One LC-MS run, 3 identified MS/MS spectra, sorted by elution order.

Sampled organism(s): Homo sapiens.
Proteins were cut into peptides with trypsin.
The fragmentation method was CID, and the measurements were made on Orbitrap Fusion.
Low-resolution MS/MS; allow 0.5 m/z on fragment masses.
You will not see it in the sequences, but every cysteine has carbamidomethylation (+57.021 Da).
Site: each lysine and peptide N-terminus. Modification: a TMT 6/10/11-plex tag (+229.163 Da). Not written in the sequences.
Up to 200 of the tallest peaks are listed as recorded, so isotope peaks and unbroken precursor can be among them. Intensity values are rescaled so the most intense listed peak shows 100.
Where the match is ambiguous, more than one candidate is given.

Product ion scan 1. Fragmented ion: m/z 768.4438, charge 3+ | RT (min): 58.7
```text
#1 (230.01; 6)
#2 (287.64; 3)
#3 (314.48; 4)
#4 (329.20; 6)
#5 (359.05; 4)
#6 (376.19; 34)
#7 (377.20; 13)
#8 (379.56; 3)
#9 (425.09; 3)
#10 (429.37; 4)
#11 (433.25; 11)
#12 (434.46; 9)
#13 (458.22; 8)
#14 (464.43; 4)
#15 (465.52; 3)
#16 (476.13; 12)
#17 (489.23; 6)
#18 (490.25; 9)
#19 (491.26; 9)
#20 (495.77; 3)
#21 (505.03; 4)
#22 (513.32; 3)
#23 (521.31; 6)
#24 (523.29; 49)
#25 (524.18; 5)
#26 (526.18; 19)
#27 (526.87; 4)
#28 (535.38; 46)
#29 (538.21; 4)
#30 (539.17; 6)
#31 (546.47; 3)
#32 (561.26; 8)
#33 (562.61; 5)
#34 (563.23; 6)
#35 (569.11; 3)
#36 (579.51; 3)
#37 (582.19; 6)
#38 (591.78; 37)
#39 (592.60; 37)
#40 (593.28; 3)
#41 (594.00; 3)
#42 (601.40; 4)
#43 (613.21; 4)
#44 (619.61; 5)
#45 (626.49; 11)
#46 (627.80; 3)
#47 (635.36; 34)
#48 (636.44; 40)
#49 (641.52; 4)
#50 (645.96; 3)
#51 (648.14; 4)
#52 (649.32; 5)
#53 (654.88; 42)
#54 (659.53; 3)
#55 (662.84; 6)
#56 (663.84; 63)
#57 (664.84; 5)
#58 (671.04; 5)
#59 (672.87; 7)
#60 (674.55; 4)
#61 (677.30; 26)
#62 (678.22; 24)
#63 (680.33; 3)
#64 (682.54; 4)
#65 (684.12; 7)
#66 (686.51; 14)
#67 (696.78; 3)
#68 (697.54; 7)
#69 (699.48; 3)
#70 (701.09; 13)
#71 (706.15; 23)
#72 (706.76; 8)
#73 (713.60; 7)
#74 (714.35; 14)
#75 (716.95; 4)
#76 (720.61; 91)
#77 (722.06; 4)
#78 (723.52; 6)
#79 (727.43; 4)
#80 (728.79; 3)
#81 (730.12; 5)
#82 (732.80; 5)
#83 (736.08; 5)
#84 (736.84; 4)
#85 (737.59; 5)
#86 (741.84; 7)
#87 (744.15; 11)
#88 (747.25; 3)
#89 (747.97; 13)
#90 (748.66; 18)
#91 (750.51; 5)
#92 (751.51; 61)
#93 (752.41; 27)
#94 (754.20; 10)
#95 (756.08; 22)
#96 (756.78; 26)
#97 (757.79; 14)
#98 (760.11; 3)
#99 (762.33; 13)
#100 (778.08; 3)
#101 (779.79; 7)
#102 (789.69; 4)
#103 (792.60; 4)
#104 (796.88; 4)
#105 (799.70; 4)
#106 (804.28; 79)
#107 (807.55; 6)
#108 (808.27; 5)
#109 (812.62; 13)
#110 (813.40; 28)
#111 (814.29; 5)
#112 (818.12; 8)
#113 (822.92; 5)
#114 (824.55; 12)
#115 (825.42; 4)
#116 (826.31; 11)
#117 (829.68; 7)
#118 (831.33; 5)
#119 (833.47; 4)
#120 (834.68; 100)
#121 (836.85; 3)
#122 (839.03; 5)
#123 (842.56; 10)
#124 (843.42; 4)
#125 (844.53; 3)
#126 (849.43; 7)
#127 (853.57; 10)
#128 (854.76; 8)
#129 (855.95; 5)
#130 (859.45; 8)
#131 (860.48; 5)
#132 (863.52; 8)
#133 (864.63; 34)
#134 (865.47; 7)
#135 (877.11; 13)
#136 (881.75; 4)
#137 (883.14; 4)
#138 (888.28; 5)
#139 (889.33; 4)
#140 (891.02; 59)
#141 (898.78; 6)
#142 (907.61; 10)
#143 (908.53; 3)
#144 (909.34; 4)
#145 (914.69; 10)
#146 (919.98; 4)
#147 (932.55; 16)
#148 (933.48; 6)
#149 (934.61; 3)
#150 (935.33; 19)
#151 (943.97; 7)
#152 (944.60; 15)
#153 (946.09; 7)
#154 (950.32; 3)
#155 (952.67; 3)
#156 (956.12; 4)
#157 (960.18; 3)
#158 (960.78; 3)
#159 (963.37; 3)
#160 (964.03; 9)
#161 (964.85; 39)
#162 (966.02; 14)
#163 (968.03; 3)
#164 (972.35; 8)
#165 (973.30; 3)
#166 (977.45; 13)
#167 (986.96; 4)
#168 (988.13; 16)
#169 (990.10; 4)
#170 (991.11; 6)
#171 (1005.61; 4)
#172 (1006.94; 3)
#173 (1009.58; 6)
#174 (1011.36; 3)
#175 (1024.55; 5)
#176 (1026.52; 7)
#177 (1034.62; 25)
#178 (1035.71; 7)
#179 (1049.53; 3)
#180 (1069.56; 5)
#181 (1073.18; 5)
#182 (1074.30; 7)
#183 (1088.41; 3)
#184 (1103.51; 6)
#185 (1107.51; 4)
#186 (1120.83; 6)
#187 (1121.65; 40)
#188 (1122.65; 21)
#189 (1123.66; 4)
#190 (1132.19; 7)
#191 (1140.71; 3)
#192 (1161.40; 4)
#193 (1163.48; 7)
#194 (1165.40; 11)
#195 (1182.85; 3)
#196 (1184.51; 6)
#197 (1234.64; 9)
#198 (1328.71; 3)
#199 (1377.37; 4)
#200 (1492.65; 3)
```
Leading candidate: VPNQYTHLSGLLDIFK, 0.99
Marked peaks: y1 at 376.19, y2 at 523.29, y3 at 636.44, y4 at 751.51, y5 at 864.63, y7 at 1034.62, y8 at 1121.65, y9 at 1234.64, y10 2+ at 686.51, y10 3+ at 458.22, y15 2+ at 988.13, b1 at 329.20, b6 at 932.55, b7 at 1069.56, b7 2+ at 535.38, b8 2+ at 591.78, b9 2+ at 635.36, b10 2+ at 663.84, b11 2+ at 720.61, b13 2+ at 834.68, b14 2+ at 891.02, b15 2+ at 964.85, b5-H2O at 813.40, b9-H2O 2+ at 626.49, b10-H2O 2+ at 654.88, y2 M+1 at 524.18, y4 M+1 at 752.41, b5-H2O M+1 at 814.29, y5 M+1 at 865.47, b6 M+1 at 933.48, y7 M+1 at 1035.71, y8 M+1 at 1122.65

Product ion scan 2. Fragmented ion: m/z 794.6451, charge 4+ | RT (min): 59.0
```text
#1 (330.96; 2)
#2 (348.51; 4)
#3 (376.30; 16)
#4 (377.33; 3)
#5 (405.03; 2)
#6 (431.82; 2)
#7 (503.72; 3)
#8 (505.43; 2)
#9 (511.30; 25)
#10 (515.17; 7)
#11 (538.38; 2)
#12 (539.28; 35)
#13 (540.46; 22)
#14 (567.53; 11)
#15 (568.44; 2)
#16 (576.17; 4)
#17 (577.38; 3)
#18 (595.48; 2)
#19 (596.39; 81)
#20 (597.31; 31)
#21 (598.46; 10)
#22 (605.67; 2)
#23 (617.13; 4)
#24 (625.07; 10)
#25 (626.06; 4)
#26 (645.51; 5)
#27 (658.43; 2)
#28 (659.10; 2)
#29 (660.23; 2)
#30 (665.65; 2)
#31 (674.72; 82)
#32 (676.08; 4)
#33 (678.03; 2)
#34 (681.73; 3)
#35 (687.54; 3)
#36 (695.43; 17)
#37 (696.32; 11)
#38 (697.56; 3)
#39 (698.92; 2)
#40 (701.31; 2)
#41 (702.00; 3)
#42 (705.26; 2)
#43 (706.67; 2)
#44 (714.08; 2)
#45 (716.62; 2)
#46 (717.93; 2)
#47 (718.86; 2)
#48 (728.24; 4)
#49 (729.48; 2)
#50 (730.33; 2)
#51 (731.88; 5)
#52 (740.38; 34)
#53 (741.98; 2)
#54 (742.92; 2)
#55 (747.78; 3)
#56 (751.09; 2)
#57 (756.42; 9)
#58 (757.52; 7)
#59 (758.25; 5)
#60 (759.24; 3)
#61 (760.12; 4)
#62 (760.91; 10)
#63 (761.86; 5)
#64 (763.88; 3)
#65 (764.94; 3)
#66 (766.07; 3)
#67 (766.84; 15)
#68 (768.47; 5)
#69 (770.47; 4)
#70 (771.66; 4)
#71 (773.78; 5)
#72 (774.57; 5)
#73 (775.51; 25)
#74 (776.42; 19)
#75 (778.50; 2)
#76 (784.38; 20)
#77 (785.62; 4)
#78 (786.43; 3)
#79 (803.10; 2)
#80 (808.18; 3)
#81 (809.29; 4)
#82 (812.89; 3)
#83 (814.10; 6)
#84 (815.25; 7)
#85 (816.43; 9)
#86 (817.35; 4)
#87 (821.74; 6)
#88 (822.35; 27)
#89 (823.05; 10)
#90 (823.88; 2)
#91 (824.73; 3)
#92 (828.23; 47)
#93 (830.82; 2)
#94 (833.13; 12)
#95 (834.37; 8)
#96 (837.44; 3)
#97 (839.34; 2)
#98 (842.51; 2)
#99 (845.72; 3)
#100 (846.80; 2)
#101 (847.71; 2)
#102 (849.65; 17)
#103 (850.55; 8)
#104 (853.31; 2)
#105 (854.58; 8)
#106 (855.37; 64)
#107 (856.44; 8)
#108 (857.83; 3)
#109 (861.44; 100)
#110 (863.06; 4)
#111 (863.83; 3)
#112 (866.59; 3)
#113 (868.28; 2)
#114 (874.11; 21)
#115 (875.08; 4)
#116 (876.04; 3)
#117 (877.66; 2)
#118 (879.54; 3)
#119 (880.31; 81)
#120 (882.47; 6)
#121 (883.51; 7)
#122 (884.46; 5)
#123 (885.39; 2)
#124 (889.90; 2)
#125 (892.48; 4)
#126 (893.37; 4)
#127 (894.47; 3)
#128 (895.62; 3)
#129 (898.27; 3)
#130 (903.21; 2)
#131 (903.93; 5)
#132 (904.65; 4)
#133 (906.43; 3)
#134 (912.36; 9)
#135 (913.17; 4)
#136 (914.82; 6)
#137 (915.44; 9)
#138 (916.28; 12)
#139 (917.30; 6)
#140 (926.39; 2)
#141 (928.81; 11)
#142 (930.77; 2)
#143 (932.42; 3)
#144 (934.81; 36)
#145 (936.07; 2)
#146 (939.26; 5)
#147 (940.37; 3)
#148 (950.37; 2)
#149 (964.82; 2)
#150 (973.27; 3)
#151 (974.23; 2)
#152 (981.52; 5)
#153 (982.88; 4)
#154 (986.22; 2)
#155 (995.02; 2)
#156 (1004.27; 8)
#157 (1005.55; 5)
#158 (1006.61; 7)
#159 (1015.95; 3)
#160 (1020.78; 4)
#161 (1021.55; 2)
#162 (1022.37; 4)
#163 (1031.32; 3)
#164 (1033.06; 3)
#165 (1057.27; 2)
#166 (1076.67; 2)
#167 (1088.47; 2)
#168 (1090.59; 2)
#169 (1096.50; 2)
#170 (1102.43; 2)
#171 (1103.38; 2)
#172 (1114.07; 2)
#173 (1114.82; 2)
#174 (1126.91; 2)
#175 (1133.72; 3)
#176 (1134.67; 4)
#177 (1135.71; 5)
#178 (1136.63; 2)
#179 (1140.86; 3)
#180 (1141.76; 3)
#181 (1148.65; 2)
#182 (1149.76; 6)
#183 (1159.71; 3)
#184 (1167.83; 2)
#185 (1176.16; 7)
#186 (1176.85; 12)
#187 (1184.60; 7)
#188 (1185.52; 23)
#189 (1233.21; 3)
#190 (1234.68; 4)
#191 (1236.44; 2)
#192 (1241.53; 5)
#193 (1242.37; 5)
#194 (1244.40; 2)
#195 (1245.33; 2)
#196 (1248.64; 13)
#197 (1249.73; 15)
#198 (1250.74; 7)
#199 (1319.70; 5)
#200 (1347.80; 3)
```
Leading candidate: AGWNAYIDNLMADGTCQDAAIVGYK, 0.99
Marked peaks: y1 at 376.30, y2 at 539.28, y3 at 596.39, y4 at 695.43, y6 at 879.54, y12 2+ at 756.42, y14 2+ at 849.65, y15 2+ at 915.44, b4 at 658.43, b6 at 892.48, b7 at 1005.55, b9 at 1234.68, b12 2+ at 775.51, b13 2+ at 833.13, b14 2+ at 861.44, b15 2+ at 912.36, y1 M+1 at 377.33, y3 M+1 at 597.31

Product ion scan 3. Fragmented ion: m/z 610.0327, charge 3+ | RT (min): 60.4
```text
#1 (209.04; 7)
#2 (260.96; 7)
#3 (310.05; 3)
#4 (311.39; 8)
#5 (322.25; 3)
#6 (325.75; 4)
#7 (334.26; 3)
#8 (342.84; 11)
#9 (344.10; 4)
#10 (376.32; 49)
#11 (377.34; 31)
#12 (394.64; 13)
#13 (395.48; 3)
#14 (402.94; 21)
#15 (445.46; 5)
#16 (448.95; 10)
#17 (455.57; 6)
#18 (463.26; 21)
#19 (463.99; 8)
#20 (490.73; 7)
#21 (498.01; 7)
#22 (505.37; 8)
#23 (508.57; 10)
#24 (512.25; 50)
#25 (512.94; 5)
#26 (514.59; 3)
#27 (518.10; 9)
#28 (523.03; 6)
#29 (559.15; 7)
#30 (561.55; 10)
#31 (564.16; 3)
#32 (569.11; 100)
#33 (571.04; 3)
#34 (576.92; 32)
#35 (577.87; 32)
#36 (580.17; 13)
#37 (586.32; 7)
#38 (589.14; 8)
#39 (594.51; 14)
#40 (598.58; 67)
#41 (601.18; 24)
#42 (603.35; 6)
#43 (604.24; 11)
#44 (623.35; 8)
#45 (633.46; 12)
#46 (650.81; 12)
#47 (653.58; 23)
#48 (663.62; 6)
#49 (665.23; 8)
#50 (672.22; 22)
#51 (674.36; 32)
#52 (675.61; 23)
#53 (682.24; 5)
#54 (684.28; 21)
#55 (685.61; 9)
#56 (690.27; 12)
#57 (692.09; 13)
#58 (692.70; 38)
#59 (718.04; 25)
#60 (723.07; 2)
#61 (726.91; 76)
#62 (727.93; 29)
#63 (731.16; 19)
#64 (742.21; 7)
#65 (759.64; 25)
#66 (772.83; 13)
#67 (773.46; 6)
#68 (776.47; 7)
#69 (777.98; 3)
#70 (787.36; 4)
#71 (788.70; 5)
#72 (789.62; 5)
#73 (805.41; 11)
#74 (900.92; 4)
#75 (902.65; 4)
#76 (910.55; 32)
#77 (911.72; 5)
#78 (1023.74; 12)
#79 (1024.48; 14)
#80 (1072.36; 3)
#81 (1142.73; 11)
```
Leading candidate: ILDLPELIDNSK, 0.99
Marked peaks: y1 at 376.32, y2 at 463.26, y4 at 692.70, y5 at 805.41, b4 at 684.28, b6 at 910.55, b7 at 1023.74, b7 2+ at 512.25, b8 2+ at 569.11, b11 2+ at 726.91, y5-H2O at 787.36, b11-H2O 2+ at 718.04, b10-H2O 2+ or y4-H2O at 674.36, precursor-H2O 3+ at 604.24, b6 M+1 at 911.72